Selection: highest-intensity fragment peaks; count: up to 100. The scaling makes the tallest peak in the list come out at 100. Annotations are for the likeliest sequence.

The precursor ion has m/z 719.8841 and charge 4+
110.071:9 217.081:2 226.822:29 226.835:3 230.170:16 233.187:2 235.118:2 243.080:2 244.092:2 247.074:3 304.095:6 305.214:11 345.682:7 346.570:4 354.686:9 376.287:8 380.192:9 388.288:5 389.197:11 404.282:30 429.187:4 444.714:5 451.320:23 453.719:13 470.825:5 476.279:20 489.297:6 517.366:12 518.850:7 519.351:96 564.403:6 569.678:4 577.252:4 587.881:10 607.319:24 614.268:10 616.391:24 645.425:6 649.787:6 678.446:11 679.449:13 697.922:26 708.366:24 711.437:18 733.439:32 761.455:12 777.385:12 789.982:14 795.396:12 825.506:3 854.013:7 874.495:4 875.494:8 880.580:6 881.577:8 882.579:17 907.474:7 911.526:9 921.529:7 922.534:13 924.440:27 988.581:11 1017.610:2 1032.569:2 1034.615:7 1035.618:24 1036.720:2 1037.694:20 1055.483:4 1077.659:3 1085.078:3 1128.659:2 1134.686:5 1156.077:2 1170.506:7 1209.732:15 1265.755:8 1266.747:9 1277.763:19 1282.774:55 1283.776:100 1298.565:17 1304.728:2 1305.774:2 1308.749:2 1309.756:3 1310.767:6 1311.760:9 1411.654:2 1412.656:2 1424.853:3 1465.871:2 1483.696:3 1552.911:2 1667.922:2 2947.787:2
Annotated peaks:
m/z 451.320: y1 +K(+304.21)
m/z 470.825: y3++ +GK(+304.21)
m/z 1037.694: y4 +P
m/z 519.351: y4++
m/z 346.570: y4+++
m/z 587.881: y5++ +H
m/z 616.391: y6++ +G
m/z 697.922: y7++ +Y
m/z 1465.871: y8 +A
m/z 733.439: y8++
m/z 489.297: y8+++
m/z 789.982: y9++ +I
m/z 825.506: y10++ +A
m/z 854.013: y11++ +G
m/z 569.678: y11+++
m/z 911.526: y12++ +D
m/z 1085.078: y15++ +SEM
m/z 476.279: b2 +(+304.21)-GN
m/z 607.319: b3 +M
m/z 708.366: b4 +T
m/z 795.396: b5 +S
m/z 924.440: b6 +E
m/z 1055.483: b7 +M
m/z 1170.506: b8 +D
m/z 1298.565: b10 +GA
m/z 1411.654: b11 +I
m/z 1032.569: y14-H2O++
m/z 777.385: b5-H2O
m/z 217.081: int. SE
m/z 235.118: int. HP
m/z 244.092: int. DGA
m/z 247.074: int. MD
m/z 304.095: int. MDG
m/z 429.187: int. AYGH
m/z 110.071: H immonium
m/z 305.214: intact tag
m/z 1412.656: b11 isotope
Candidate: (+304.21)-GNMTSEMDGAIAYGHPGK(+304.21)K(+304.21)
Certainty: 99%
Close rivals: none found
Modifications: a TMTpro tag on the N-terminus, a TMTpro tag on K18 and a TMTpro tag on K19
Molecular formula: C106[13C]21H205N27[15N]6O37S2
Calculated monoisotopic mass: 2875.5142 Da
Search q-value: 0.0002
Measured neutral mass: 2875.507 Da
Likely interfering peptide: (+304.21)-VIQDNLK(+304.21), charge 2, m/z 719.45; its peaks: b2 517.366, y2 564.403, b3 645.425, y3 678.446, b5 874.495, y5 921.529, y6 1034.615

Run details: The digest was prepared with trypsin. Instrument of acquisition: Orbitrap Fusion Lumos.